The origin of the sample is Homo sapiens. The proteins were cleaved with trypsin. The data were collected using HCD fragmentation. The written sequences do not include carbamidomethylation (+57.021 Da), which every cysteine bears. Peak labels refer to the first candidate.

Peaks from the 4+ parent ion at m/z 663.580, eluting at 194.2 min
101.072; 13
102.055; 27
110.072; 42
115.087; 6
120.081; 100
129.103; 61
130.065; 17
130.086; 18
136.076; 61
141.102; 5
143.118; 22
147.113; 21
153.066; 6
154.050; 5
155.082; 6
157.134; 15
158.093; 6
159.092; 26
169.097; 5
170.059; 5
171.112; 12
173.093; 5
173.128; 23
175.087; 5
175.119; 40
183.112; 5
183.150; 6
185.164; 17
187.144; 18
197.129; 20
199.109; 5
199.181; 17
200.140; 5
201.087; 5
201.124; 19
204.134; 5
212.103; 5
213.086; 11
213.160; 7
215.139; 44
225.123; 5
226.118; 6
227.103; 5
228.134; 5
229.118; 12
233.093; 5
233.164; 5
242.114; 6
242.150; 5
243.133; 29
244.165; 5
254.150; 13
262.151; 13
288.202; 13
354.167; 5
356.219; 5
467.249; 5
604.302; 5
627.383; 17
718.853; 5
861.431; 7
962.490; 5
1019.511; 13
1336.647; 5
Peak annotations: 215.14 (a2), 175.12 (y1), 243.13 (b2), 102.06 (a1), 1019.51 (y10), 262.15 (y2), 158.09 (y1-NH3), 225.12 (b2-H2O), 962.49 (y9), 604.30 (y12++), 356.22 (b3), 467.25 (b4-H2O)
Suggested sequence: ELLELEALSM[Oxidation]AVESTGTAKAEAESR (good)
Mods: oxidation on M10
Molecular formula: C110H187N29O44S
Calculated mass: 2650.3007 Da
Share of listed intensity explained: 21%
Bonds covered: 7 of 24
Protein: Major vault protein (MVP, Q14764)
Organism: Homo sapiens